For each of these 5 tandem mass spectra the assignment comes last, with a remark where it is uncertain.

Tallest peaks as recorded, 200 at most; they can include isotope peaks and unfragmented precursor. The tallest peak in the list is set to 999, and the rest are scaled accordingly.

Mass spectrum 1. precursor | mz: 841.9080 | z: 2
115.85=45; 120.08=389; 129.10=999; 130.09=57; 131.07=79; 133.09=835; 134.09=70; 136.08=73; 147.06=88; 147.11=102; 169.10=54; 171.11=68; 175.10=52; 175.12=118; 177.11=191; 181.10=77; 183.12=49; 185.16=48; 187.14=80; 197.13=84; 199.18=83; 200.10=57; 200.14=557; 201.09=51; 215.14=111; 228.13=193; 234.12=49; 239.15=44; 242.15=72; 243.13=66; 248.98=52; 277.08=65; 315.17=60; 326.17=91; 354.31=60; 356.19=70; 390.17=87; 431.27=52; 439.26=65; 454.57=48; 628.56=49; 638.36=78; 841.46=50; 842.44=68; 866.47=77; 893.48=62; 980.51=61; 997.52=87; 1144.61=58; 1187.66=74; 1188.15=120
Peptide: no peptide assigned

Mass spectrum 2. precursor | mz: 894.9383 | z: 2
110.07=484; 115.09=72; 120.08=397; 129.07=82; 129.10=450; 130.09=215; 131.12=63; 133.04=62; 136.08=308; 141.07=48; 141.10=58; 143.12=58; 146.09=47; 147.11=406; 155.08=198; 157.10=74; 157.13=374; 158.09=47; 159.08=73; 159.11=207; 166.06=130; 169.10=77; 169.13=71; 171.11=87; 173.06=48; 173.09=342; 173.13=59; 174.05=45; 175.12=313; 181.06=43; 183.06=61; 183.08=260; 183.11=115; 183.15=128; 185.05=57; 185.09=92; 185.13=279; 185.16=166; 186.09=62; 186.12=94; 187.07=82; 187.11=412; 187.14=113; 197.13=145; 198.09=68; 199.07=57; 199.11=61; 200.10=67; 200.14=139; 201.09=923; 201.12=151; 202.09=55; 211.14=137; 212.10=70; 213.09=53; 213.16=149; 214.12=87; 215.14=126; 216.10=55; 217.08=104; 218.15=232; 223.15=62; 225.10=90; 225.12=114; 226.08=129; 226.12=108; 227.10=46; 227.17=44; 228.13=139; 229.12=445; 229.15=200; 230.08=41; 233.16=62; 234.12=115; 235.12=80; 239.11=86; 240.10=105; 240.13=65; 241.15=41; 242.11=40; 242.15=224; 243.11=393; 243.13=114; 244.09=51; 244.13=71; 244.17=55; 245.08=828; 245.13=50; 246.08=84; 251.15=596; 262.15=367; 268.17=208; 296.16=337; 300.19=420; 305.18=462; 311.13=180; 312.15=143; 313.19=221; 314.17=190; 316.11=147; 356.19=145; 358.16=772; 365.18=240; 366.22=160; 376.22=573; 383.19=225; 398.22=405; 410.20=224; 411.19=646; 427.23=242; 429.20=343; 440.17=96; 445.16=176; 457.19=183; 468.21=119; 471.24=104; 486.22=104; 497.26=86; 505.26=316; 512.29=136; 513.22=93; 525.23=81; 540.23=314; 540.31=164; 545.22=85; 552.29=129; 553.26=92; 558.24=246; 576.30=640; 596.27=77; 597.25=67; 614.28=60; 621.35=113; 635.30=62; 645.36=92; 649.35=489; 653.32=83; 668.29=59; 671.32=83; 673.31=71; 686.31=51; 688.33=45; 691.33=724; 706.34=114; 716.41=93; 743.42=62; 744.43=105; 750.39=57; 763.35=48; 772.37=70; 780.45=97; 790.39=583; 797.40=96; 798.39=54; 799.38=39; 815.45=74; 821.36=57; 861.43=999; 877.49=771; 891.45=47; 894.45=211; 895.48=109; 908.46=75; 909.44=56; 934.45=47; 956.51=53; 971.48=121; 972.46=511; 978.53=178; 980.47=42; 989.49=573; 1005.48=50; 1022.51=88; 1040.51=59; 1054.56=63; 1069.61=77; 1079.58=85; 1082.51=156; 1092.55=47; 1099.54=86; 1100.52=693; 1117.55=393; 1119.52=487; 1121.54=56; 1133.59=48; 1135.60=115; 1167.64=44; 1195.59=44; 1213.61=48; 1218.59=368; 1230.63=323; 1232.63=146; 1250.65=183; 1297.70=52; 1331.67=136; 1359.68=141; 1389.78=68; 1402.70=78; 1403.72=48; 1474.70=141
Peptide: none found

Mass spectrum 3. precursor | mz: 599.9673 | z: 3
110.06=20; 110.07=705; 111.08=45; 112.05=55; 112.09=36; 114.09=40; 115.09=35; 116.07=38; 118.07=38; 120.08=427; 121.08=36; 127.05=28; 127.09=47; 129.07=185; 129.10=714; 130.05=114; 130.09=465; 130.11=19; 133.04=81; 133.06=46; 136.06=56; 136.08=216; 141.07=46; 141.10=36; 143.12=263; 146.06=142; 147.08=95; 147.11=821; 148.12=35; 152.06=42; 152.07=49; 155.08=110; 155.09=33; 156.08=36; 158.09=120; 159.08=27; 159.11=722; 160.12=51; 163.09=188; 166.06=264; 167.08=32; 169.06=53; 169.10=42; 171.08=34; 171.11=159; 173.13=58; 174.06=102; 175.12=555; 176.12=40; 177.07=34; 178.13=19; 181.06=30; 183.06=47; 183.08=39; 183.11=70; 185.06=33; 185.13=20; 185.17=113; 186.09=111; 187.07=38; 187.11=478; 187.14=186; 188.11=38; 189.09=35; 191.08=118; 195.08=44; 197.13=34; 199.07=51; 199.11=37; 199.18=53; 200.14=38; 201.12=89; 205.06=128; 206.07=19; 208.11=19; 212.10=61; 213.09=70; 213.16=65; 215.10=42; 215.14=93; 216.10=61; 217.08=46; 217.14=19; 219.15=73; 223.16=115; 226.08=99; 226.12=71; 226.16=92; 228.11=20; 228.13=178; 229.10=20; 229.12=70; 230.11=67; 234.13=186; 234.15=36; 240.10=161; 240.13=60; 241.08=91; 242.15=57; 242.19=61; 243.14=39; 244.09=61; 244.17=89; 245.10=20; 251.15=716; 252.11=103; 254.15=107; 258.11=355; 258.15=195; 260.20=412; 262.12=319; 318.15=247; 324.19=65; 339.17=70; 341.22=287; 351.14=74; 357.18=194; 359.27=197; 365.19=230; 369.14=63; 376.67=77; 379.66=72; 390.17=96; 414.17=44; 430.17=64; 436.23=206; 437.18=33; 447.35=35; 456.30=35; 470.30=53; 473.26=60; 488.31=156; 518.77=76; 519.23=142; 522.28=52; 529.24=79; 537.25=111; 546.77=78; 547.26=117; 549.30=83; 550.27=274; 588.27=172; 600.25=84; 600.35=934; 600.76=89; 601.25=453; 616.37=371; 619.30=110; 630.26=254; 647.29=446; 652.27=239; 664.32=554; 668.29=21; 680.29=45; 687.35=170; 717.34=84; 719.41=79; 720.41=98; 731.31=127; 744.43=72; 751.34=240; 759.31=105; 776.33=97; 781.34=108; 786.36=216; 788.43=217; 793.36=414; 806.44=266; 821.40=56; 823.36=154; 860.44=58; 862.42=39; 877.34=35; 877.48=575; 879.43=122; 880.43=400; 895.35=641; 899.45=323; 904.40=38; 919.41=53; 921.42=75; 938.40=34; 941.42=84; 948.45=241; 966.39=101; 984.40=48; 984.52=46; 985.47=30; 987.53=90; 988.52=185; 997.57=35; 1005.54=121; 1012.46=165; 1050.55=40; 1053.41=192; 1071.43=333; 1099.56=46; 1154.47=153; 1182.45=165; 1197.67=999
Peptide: no confident match

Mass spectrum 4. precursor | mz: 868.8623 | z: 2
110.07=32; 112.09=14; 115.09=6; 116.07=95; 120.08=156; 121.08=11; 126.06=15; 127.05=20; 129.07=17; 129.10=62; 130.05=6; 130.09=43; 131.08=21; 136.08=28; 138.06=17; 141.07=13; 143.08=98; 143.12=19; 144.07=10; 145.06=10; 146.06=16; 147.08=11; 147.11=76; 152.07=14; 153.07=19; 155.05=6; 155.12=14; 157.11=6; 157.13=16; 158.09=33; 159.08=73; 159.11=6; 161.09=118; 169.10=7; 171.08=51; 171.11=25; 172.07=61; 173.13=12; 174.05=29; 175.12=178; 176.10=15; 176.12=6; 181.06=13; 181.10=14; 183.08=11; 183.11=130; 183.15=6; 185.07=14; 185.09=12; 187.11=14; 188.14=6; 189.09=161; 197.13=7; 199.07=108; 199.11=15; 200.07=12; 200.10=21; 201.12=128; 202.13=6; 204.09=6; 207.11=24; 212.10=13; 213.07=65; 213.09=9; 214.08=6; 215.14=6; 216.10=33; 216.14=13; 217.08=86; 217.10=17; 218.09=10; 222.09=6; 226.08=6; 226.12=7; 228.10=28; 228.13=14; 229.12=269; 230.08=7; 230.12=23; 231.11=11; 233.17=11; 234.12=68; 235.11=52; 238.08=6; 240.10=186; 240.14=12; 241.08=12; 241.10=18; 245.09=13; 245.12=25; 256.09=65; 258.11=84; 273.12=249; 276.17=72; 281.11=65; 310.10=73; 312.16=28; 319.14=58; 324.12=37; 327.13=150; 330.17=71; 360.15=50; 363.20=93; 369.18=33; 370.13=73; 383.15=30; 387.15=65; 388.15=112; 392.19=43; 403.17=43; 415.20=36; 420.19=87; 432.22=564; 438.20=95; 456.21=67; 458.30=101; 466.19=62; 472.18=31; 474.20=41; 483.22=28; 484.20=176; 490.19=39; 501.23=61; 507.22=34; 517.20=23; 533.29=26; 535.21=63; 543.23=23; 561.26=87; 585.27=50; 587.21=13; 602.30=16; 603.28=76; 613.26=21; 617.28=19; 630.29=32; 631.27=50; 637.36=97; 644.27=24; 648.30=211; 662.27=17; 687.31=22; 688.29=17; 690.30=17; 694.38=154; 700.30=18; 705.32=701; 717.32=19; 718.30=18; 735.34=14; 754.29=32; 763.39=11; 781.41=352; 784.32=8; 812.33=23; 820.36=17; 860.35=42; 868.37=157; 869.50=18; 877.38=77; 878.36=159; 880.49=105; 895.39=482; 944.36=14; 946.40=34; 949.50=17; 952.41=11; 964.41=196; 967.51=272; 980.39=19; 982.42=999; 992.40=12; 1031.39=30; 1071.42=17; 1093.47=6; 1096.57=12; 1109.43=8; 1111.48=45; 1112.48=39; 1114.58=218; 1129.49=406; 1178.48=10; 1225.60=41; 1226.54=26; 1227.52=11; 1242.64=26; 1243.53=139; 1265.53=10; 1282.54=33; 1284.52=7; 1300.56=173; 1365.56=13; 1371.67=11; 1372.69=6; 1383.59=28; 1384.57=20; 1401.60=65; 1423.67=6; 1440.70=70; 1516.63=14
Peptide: unassigned

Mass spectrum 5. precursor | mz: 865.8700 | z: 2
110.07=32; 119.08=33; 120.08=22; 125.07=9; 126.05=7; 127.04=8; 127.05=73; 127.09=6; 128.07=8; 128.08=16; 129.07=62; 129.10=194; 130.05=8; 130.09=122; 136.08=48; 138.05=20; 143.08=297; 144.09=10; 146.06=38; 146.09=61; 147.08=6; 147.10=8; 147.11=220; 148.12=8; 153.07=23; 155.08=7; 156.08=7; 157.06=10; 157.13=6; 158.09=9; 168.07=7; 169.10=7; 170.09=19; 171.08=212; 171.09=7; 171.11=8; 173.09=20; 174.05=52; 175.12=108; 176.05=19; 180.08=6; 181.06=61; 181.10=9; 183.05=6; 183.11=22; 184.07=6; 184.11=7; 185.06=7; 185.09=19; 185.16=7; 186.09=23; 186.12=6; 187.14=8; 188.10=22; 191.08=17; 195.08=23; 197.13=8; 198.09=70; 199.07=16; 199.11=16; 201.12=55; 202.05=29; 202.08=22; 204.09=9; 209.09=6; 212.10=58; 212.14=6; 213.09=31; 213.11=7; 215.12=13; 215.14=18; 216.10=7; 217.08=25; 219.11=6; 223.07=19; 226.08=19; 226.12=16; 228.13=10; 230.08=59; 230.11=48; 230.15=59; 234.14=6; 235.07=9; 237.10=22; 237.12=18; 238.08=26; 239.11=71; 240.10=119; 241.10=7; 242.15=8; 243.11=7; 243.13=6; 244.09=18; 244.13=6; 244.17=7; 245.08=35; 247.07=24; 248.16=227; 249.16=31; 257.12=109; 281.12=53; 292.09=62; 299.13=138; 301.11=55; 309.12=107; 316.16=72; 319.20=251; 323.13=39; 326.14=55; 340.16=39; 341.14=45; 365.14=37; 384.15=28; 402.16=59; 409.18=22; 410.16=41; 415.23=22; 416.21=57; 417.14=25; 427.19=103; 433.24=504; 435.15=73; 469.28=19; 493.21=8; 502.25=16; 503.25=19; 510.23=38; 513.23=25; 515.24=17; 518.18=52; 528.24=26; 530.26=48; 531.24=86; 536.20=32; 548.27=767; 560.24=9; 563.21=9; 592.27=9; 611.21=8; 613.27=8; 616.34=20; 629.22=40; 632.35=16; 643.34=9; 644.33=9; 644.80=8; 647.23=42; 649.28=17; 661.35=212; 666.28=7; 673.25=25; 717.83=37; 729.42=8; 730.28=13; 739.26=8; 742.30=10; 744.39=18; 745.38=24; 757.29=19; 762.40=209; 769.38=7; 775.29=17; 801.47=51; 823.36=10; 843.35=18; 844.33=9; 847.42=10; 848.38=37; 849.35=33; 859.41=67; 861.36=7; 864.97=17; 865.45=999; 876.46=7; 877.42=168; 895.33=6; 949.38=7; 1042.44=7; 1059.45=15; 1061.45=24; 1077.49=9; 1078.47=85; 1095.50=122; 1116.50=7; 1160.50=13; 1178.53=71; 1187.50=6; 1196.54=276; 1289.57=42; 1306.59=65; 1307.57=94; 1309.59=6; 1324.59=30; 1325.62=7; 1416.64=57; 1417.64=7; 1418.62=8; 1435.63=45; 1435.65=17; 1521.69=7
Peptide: unassigned

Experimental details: The study's record names Spodoptera frugiperda and Trichoplusia ni. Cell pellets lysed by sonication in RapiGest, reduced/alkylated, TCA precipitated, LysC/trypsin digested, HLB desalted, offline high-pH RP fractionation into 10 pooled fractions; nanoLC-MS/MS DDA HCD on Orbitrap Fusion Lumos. Peptides were produced with trypsin as the protease. Fragment peaks have been charge-reduced to 1+ wherever their charge could be determined.